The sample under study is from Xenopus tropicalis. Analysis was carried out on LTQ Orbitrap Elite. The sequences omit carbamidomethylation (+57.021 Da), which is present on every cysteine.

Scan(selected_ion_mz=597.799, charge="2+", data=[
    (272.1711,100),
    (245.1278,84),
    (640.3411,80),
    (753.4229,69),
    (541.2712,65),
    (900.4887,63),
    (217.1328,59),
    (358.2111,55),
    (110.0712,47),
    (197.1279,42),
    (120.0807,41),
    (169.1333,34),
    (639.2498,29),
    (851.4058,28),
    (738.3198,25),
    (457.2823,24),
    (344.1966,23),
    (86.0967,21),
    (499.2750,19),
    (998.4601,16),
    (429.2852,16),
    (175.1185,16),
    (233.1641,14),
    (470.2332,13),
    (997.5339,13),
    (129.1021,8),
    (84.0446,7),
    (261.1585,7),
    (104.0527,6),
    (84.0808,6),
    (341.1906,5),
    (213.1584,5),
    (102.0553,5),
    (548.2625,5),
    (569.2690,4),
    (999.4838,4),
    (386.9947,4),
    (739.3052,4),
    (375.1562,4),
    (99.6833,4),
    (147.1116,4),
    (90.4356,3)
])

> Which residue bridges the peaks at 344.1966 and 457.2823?
The gap comes to 113.0857. The residue that fits is leucine or isoleucine (L/I), residue mass 113.0841.

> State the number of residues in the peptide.
Residue count: 10.

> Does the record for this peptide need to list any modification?
Yes. Present: phosphorylation on S8.

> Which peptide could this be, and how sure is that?
- VPFLVAES[Phospho]PR | very high

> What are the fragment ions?
imm(E-H2O): 84.0446
imm(L/I): 86.0967
imm(E): 102.0553
imm(F): 120.0807
a2: 169.1333
y1: 175.1185
b2: 197.1279
int LV: 213.1584
int PF-CO: 217.1328
int FL-CO: 233.1641
int PF: 245.1278
int FL: 261.1585
y2: 272.1711
y3-H3PO4: 341.1906
b3: 344.1966
int PFL: 358.2111
a4: 429.2852
b4: 457.2823
y4-H3PO4: 470.2332
y9-H3PO4++: 499.2750
y5-H3PO4: 541.2712
y9++: 548.2625
y5: 639.2498
y6-H3PO4: 640.3411
y6: 738.3198
y7-H3PO4: 753.4229
y7: 851.4058
y8-H3PO4: 900.4887
y9-H3PO4: 997.5339
y8: 998.4601